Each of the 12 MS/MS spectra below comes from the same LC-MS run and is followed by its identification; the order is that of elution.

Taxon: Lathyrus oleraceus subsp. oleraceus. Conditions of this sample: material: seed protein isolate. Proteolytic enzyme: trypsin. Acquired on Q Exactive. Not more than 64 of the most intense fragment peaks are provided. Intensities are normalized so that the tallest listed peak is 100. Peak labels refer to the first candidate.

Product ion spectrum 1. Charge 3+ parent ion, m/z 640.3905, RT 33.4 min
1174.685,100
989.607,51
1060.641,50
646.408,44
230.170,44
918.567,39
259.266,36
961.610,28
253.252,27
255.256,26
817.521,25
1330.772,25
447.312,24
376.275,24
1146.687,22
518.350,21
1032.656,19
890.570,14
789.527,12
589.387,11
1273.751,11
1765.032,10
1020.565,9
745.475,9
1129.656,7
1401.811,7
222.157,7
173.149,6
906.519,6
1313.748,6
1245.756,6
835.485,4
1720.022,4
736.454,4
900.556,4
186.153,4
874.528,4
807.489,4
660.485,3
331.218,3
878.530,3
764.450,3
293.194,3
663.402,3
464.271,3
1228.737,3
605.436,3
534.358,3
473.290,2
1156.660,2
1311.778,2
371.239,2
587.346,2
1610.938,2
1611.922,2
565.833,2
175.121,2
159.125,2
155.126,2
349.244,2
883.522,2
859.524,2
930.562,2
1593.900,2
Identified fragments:
230.17  whole tag
331.22  b1
376.28  y1
447.31  y2
518.35  y3
589.39  y4
646.41  y5
660.49  a2
745.48  y6
789.53  a3
817.52  b3
859.52  y7
890.57  a4
900.56  b4-H2O
918.57  b4
930.56  y8
961.61  a5
989.61  b5
1060.64  b6
1146.69  a7
1174.69  b7
1245.76  a8
1273.75  b8
1313.75  b9-NH3
1330.77  b9
1401.81  b10
Peptide candidates:
* [TMT6plex]-TK[TMT6plex]ETAANVGAAAK[TMT6plex] (very high, 99%)
Modifications: a TMT 6/10/11-plex tag on the N-terminus, a TMT 6/10/11-plex tag on K2 and a TMT 6/10/11-plex tag on K13; Chemical formula: C75[13C]12H150N19[15N]3O25; Monoisotopic mass: 1918.1456 Da; Precursor mass error: +2.1 ppm; Share of listed intensity explained: 72%; Cleavages seen: 11 of 12; Observed mass: 1918.150 Da

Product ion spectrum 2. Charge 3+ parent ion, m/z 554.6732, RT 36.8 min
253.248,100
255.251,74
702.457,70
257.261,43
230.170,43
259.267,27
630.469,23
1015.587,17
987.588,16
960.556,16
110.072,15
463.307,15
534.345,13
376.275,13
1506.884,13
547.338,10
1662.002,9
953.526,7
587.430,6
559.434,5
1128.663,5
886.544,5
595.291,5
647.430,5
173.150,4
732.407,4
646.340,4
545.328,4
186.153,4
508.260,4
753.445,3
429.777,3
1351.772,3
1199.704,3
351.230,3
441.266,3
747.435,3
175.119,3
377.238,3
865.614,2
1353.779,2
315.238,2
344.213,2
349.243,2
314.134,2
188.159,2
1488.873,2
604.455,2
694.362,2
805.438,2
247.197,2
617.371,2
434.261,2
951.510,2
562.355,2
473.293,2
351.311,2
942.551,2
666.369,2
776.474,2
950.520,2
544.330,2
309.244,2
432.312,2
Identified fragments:
230.17  whole tag
314.13  int(PSE)
376.28  y1
463.31  y2
534.35  y3
559.43  a1
587.43  b1
647.43  y4
702.46  b2
776.47  y5
886.54  b4
942.55  y7-H2O
960.56  y7
987.59  a5
1015.59  b5
1128.66  b6
1199.70  b7
1662.00  precursor
Peptide candidates:
* [TMT6plex]-K[TMT6plex]DPSEIASK[TMT6plex] (very high, 99%)
Modifications: a TMT 6/10/11-plex tag on the N-terminus, a TMT 6/10/11-plex tag on K1 and a TMT 6/10/11-plex tag on K9; Chemical formula: C65[13C]12H131N14[15N]3O22; Monoisotopic mass: 1660.9968 Da; Precursor mass error: +0.6 ppm; Share of listed intensity explained: 38%; Cleavages seen: 7 of 8; Observed mass: 1660.998 Da

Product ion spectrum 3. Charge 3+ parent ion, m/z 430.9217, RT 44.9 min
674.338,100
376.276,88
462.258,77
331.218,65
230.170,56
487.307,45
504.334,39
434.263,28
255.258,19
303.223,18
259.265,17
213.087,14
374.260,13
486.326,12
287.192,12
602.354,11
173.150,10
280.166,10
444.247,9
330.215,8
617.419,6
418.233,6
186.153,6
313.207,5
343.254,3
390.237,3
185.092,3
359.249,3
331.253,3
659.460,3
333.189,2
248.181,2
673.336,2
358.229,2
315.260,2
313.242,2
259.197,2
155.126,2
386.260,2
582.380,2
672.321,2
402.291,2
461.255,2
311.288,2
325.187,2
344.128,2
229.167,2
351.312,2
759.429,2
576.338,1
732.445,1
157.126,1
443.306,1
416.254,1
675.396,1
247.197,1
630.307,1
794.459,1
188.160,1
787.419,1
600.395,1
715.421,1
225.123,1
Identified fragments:
185.09  int(PD-CO)
213.09  int(PD)
230.17  whole tag
303.22  a1
331.22  b1
344.13  int(MPD)
359.25  y1-NH3
376.28  y1
434.26  a2
444.25  b2-H2O
462.26  b2
486.33  y2-H2O
487.31  y2-NH3
504.33  y2
600.40  y3-NH3
617.42  y3
674.34  b4
715.42  y4-NH3
732.45  y4
759.43  a5
787.42  b5
Peptide candidates:
* [TMT6plex]-TMPDLQK[TMT6plex] (very high, 99%)
Modifications: a TMT 6/10/11-plex tag on the N-terminus and a TMT 6/10/11-plex tag on K7; Chemical formula: C51[13C]8H101N11[15N]2O16S; Monoisotopic mass: 1289.7419 Da; Precursor mass error: +1.1 ppm; Share of listed intensity explained: 77%; Cleavages seen: 6 of 6; Observed mass: 1289.743 Da

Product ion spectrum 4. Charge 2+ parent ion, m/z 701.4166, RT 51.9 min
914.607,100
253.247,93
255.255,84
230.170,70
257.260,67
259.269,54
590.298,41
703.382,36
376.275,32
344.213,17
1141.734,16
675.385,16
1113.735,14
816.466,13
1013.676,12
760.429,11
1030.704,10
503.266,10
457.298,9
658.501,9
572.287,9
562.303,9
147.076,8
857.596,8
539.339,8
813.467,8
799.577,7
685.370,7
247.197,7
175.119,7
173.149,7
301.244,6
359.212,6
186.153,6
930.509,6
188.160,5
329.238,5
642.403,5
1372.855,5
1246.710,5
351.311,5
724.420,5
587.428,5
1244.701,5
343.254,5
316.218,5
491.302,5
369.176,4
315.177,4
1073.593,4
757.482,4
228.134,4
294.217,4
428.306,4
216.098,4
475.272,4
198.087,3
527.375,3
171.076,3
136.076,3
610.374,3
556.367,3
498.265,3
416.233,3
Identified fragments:
175.12  y1
230.17  whole tag
301.24  a1
329.24  b1
428.31  b2
527.38  b3
642.40  b4
760.43  y7
813.47  b6
1073.59  y10
Peptide candidates:
* [TMT6plex]-VVVDGNLITSR (high, 90%)
Modifications: a TMT 6/10/11-plex tag on the N-terminus; Chemical formula: C58[13C]4H109N16[15N]O19; Monoisotopic mass: 1400.8190 Da; Precursor mass error: -0.3 ppm; Share of listed intensity explained: 13%; Cleavages seen: 6 of 10; Observed mass: 1400.819 Da

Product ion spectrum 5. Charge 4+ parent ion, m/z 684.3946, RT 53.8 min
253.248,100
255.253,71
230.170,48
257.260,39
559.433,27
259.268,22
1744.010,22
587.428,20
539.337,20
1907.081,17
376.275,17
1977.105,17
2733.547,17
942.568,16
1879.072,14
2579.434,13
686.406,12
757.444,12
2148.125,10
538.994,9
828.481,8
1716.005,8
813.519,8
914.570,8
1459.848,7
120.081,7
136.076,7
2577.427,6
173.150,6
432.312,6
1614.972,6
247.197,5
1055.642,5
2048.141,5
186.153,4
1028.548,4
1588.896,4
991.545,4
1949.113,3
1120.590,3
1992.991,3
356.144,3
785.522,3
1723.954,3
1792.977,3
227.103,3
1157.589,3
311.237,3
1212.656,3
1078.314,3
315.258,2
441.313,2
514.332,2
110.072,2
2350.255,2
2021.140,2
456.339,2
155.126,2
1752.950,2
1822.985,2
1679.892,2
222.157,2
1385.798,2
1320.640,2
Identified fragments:
120.08  imm. F
136.08  imm. Y
230.17  whole tag
356.14  int(PEE)
376.28  y1
538.99  b8^3+
539.34  y2
559.43  a1
587.43  b1
686.41  y3
757.44  y4
785.52  a3
813.52  b3
828.48  y5
914.57  a4
942.57  b4
991.55  y6
1055.64  b5
1120.59  y7
1614.97  b8
1679.89  y10
1716.01  a9
1744.01  b9
1792.98  y11
1879.07  a10
1907.08  b10
2148.13  y14
Peptide candidates:
* [TMT6plex]-K[TMT6plex]PEEISK[TMT6plex]DEYAAFYK[TMT6plex] (very high, 99%)
Modifications: a TMT 6/10/11-plex tag on the N-terminus, a TMT 6/10/11-plex tag on K1, a TMT 6/10/11-plex tag on K7 and a TMT 6/10/11-plex tag on K15; Chemical formula: C116[13C]16H204N22[15N]4O35; Monoisotopic mass: 2733.5401 Da; Precursor mass error: +3.4 ppm; Share of listed intensity explained: 46%; Cleavages seen: 11 of 14; Observed mass: 2733.549 Da

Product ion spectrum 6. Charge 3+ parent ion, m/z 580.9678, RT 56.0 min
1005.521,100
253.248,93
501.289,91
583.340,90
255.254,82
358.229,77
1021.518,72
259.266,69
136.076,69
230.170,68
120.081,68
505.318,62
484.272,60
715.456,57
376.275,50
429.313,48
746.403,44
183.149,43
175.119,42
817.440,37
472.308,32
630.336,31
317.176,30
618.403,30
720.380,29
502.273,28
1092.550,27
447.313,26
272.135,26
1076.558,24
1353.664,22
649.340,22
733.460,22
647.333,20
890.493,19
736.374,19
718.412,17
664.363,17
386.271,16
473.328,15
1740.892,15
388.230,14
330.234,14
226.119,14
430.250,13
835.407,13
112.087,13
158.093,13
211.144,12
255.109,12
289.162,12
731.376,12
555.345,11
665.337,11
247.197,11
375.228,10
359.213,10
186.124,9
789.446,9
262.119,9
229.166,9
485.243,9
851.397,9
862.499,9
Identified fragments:
112.09  imm. R-NH3
120.08  imm. F
136.08  imm. Y
158.09  y1-NH3
175.12  y1
230.17  whole tag
272.14  y2-NH3
289.16  y2
386.27  b1
388.23  y3
484.27  b2-NH3
485.24  y4-NH3
502.27  y4
647.33  b3-NH3
649.34  y5
664.36  b3
720.38  y6
835.41  y7
1021.52  b6
1092.55  b7
1353.66  b9
1740.89  precursor
Peptide candidates:
* [TMT6plex]-RDYLEDAFNVNR (very high, 99%)
Modifications: a TMT 6/10/11-plex tag on the N-terminus; Chemical formula: C73[13C]4H118N21[15N]O24; Monoisotopic mass: 1739.8794 Da; Precursor mass error: +1.3 ppm; Share of listed intensity explained: 33%; Cleavages seen: 9 of 11; Observed mass: 1739.882 Da

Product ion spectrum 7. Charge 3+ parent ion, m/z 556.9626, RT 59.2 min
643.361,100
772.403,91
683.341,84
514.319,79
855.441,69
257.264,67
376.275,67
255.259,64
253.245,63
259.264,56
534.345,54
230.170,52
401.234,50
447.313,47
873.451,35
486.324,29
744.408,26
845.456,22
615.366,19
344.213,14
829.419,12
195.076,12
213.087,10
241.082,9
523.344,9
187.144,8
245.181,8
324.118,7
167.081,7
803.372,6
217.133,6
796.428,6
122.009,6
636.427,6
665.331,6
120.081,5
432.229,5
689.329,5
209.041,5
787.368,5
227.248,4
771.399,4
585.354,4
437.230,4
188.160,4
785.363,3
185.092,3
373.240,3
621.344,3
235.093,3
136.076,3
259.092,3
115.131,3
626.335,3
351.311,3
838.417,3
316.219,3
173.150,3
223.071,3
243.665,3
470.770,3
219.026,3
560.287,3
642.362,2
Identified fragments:
230.17  whole tag
241.08  int(EE-H2O)
259.09  int(EE)
316.22  a1
344.21  b1
373.24  a2
376.28  y1
401.23  b2
447.31  y2
486.32  a3
514.32  b3
534.35  y3
615.37  a4
626.34  b4-NH3
643.36  b4
665.33  y4-H2O
683.34  y4
744.41  a5
772.40  b5
796.43  y5
845.46  a6
855.44  b6-H2O
873.45  b6
Peptide candidates:
* [+229.1629]-NGLEETIC[+45.9877]SAK[+229.1629] (high, 90%)
Observed mass: 1667.866 Da

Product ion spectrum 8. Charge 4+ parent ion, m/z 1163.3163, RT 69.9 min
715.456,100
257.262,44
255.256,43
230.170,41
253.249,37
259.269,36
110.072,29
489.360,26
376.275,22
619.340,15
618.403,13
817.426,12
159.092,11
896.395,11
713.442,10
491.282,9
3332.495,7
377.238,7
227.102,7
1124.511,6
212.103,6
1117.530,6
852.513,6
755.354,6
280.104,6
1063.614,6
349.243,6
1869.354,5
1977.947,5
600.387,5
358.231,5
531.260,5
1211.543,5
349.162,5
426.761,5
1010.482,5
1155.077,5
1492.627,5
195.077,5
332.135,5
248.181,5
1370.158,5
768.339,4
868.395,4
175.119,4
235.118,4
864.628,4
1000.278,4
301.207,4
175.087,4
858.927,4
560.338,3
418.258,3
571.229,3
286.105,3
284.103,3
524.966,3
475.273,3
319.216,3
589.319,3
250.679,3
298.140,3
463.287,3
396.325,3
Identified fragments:
110.07  imm. H
159.09  imm. W
212.10  int(NP)
227.10  int(EP)
230.17  whole tag
235.12  int(HP)
349.16  int(PNH)
349.24  a1
358.23  y4^2+
376.28  y1
377.24  b1
426.76  y5^2+
463.29  a2
475.27  y6-NH3^2+
489.36  y2
491.28  b2
600.39  y3-H2O
618.40  y3
619.34  b3
715.46  y4
768.34  b4
852.51  y5
868.40  a5
896.40  b5
1063.61  y7
1124.51  b7
1977.95  b15
Peptide candidates:
* [+229.1629]-FNQC[+45.9877]QLDTINALEPDHRVESEAGLTETWNPNHPELK[+229.1629] (high, 90%)
Observed mass: 4649.236 Da

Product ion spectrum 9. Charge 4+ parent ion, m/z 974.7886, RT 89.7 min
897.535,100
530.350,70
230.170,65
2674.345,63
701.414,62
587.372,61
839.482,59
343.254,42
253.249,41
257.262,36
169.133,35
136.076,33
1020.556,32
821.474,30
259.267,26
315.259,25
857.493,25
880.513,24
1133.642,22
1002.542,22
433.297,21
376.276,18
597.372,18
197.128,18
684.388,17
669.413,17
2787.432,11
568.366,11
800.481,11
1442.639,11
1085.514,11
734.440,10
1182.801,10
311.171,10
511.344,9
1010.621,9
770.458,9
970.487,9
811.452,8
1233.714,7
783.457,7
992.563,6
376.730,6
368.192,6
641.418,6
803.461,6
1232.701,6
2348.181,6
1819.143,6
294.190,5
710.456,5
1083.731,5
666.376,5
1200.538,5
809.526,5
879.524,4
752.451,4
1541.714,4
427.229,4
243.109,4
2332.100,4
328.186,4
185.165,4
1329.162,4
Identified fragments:
136.08  imm. Y
169.13  int(PV-CO)
197.13  int(PV)
230.17  whole tag
243.11  int(NQ)
294.19  y4^2+
311.17  int(PVN)
315.26  a1
328.19  int(LVD)
343.25  b1
368.19  int(PVNG)
376.28  y1
433.30  y2
511.34  b3
530.35  y3
568.37  b4
587.37  y4
641.42  a5
669.41  b5
684.39  y5-NH3
701.41  y5
752.45  b6-H2O
770.46  b6
783.46  y6-NH3
800.48  y6
839.48  b7-H2O
857.49  b7
880.51  y7-NH3
897.54  y7
992.56  a8
1002.54  b8-H2O
1010.62  y8
1020.56  b8
1133.64  b9
1232.70  b10
1233.71  b10 iso1
1329.16  b22-NH3^2+
1819.14  y15
2674.35  b22
2787.43  b23
Peptide candidates:
* [TMT6plex]-LPAGTTSYLVNQDDEEDLRLVDLVIPVNGPGK[TMT6plex] (high, 90%)
Modifications: a TMT 6/10/11-plex tag on the N-terminus and a TMT 6/10/11-plex tag on K32; Chemical formula: C167[13C]8H285N41[15N]2O56; Monoisotopic mass: 3895.0984 Da; Precursor mass error: +6.9 ppm; Share of listed intensity explained: 78%; Cleavages seen: 20 of 31; Observed mass: 3895.125 Da

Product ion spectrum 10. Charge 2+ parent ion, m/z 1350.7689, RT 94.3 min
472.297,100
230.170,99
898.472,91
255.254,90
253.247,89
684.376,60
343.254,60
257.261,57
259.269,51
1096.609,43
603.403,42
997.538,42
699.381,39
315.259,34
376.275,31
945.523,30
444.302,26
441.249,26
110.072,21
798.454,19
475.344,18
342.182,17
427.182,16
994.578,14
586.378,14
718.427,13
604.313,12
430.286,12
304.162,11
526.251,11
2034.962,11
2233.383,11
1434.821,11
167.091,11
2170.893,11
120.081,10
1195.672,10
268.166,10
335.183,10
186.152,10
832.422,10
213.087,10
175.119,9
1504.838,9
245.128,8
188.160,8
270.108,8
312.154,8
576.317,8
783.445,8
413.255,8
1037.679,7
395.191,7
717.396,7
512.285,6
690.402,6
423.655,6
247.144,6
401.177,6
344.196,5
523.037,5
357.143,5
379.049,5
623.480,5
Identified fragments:
120.08  imm. F
213.09  int(PD)
230.17  whole tag
245.13  int(PF)
247.14  int(FV)
268.17  int(VAP)
312.15  int(PDV)
315.26  a1
342.18  int(PPF)
343.25  b1
344.20  int(PFV)
376.28  y1
427.18  int(PDVD)
441.25  int(PPFV)
444.30  a2
472.30  b2
475.34  y2
526.25  int(PDVDV)
586.38  y3-NH3
603.40  y3
604.31  int(PPFVY)
684.38  b4
717.40  int(PPFVYI)
718.43  y4
783.45  b5
898.47  b6
994.58  y6
997.54  b7
1096.61  b8
1195.67  b9
1434.82  y10
Peptide candidates:
* [TMT6plex]-LEPDVDVVVAPPFVYIDQVK[TMT6plex] (very high, 99%)
Modifications: a TMT 6/10/11-plex tag on the N-terminus and a TMT 6/10/11-plex tag on K20; Chemical formula: C122[13C]8H204N24[15N]2O35; Monoisotopic mass: 2699.5192 Da; Precursor mass error: +1.5 ppm; Share of listed intensity explained: 59%; Cleavages seen: 14 of 19; Observed mass: 2699.523 Da

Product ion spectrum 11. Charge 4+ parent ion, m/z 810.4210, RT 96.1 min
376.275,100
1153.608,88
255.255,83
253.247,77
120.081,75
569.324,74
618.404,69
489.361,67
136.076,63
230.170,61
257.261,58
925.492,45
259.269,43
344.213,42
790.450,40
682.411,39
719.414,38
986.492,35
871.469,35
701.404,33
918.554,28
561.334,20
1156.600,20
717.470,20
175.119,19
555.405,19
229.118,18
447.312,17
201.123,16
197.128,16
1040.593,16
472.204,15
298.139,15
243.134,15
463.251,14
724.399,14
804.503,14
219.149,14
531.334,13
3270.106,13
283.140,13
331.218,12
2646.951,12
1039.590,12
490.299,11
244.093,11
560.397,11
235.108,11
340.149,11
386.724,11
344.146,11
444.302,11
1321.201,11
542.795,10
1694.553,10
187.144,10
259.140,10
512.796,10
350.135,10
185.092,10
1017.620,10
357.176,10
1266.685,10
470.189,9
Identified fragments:
120.08  imm. F
136.08  imm. Y
175.12  y1
230.17  whole tag
259.14  y2-NH3
331.22  b1
350.14  int(YEG)
444.30  b2
490.30  y4
531.33  b3
561.33  y5
701.40  b5-H2O
719.41  b5
724.40  y6
790.45  b6
871.47  y7
986.49  y8
1156.60  y10
Peptide candidates:
* [TMT6plex]-TLSSTAQTTIEIDSLYEGIDFYATITR (high, 90%)
Modifications: a TMT 6/10/11-plex tag on the N-terminus; Chemical formula: C141[13C]4H229N32[15N]O50; Monoisotopic mass: 3237.6496 Da; Precursor mass error: +1.6 ppm; Share of listed intensity explained: 30%; Cleavages seen: 12 of 26; Observed mass: 3237.655 Da

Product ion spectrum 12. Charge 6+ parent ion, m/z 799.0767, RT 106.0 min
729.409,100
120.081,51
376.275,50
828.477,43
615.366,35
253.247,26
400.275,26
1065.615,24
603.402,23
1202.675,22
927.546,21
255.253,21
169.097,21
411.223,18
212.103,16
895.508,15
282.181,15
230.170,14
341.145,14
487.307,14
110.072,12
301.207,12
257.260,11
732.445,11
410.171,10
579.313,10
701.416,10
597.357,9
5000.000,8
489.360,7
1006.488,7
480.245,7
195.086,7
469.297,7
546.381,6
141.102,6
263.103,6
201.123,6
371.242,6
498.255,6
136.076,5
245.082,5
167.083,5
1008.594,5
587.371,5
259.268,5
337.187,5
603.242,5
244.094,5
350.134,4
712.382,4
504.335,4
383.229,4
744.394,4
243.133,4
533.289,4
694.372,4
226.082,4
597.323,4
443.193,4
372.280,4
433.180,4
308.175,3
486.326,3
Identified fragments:
110.07  imm. H
120.08  imm. F
136.08  imm. Y
141.10  int(PA-CO)
169.10  int(PA)
195.09  int(HG)
212.10  int(PN)
226.08  int(NE-H2O)
230.17  whole tag
243.13  int(LE)
244.09  int(NE)
263.10  int(FD)
282.18  int(PAL)
301.21  b1
341.15  int(PNE)
350.13  int(FDS)
372.28  a2
376.28  y1
400.28  b2
410.17  int(FFD)
411.22  int(PALE)
469.30  b3-H2O
487.31  b3
489.36  y2
498.26  int(PALES)
546.38  y3
587.37  a4
597.32  int(PALESV)
597.36  b4-H2O
603.24  int(PNEFD)
603.40  y4
615.37  b4
701.42  a5
712.38  b5-NH3
729.41  b5
732.45  y5
828.48  b6
895.51  y6
927.55  b7
1008.59  y7
1065.62  y8
1202.68  y9
Peptide candidates:
* [TMT6plex]-AVSQNVVPALESVFFDLNFTPNEFDSFDEVHGLYEGGIK[TMT6plex] (high, 90%)
Modifications: a TMT 6/10/11-plex tag on the N-terminus and a TMT 6/10/11-plex tag on K39; Chemical formula: C215[13C]8H328N48[15N]2O67; Monoisotopic mass: 4788.4005 Da; Precursor mass error: +3.3 ppm; Share of listed intensity explained: 81%; Cleavages seen: 16 of 38; Observed mass: 4788.417 Da